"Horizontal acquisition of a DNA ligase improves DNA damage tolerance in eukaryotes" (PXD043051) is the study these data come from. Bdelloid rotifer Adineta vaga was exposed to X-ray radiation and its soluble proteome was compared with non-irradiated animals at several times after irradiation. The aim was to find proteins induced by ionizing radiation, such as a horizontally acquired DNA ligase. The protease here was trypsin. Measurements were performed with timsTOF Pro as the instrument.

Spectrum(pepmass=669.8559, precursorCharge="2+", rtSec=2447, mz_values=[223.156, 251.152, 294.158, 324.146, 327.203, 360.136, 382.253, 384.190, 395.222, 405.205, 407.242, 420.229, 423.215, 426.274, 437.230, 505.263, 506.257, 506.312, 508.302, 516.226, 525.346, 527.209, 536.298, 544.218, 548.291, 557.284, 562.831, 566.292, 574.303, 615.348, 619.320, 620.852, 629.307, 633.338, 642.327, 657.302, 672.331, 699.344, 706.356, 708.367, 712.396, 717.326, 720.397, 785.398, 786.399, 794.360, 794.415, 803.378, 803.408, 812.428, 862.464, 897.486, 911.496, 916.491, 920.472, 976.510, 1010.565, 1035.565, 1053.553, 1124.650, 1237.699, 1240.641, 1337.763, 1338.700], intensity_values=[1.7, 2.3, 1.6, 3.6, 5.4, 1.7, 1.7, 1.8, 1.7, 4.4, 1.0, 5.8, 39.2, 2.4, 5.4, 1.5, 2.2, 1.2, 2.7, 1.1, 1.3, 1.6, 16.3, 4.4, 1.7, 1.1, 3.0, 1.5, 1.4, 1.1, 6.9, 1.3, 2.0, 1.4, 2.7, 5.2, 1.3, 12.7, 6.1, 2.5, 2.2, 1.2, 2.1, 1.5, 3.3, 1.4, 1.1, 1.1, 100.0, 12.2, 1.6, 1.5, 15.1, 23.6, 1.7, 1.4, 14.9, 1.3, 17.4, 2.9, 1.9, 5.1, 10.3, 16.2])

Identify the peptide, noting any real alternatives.
VWHIPSAQC[+57.0215]LK
Chance of being right: 0.99

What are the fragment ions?
* 223.156 = int HI-CO
* 251.152 = int HI
* 324.146 = int WH
* 360.136 = int AQC[+57.0215]
* 384.190 = int PSAQ
* 395.222 = a3
* 405.205 = b3-H2O
* 420.229 = y3
* 423.215 = b3
* 437.230 = int WHI
* 508.302 = a4
* 536.298 = b4
* 544.218 = int PSAQC[+57.0215]
* 548.291 = y4
* 619.320 = y5
* 657.302 = int PSAQC[+57.0215]L
* 706.356 = y6
* 785.398 = y7-H2O
* 803.408 = y7
* 916.491 = y8
* 1053.553 = y9
* 1338.700 = precursor

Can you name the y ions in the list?
y3, y4, y5, y6, y7, y8 and y9.